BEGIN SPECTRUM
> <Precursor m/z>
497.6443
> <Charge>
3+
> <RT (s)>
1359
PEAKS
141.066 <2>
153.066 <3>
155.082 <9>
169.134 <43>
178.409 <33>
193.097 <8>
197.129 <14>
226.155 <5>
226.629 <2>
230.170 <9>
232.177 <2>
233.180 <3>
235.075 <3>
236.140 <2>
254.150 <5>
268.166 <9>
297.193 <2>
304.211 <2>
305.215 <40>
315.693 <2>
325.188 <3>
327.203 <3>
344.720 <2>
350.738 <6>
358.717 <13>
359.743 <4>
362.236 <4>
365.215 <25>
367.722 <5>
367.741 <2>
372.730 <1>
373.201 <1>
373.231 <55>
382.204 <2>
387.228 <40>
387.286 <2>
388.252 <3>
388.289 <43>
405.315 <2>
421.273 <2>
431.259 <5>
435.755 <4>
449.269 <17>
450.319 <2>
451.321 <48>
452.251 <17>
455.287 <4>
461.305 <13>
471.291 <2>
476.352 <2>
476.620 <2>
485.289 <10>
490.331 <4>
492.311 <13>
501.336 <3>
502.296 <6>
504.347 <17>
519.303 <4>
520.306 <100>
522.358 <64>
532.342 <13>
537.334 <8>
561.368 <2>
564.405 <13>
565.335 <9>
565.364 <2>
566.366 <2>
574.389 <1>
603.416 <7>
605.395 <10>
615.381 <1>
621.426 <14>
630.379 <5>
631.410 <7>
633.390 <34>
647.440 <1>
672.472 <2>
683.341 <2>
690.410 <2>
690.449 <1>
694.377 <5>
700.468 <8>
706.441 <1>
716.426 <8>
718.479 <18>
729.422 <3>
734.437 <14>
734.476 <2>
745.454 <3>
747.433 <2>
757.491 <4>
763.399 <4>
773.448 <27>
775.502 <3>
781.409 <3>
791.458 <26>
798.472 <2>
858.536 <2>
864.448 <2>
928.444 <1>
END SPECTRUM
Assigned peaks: 451.32 (y(1)); 522.36 (y(2)); 621.43 (y(3)); 718.48 (y(4)); 359.74 (y(4)^2+); 775.50 (y(5)); 388.25 (y(5)^2+); 858.54 (y(6)); 362.24 (b(1)); 449.27 (b(2)); 520.31 (b(3)); 633.39 (b(4)); 716.43 (b(5)); 773.45 (b(6)); 504.35 (y(2)-H2O); 603.42 (y(3)-H2O); 700.47 (y(4)-H2O); 431.26 (b(2)-H2O); 502.30 (b(3)-H2O); 615.38 (b(4)-H2O); 421.27 (a(2)); 492.31 (a(3)); 605.40 (a(4)); 745.45 (a(6)); 236.14 (internal IT(-h2o)G-H2O); 254.15 (internal IT(-h2o)G); 268.17 (internal AIT(-h2o)); 325.19 (internal AIT(-h2o)G); 305.22 (whole tag)
Leading candidate: (tmtpro)-GSAIT(-h2o)GPVAK(tmtpro) (fairly confident, 85%); else something else (doubtful, 15%)
PTMs: a TMTpro tag on the N-terminus, dehydration on T5 and a TMTpro tag on K10
Molecular formula: C55[13C]14H117N13[15N]4O18
Precursor mass error: -0.2 ppm
Intensity explained: 46%
Backbone bonds with an ion: 9 of 9
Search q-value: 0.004
Species: Homo sapiens
Precursor neutral mass: 1489.911 Da
Order taken from the database: none

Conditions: Derived from Homo sapiens. Conditions of this sample: strain: HCT116; material: cell lysate; extract: soluble fraction after 48-58 °C heat gradient; multiplexed treatments: water control, O-acetyl-ADP-ribose, ADP-ribose, nicotinamide, NAD, AMP (1 mM each). Proteins were digested with trypsin. Instrument and fragmentation method: Orbitrap Fusion Lumos, HCD.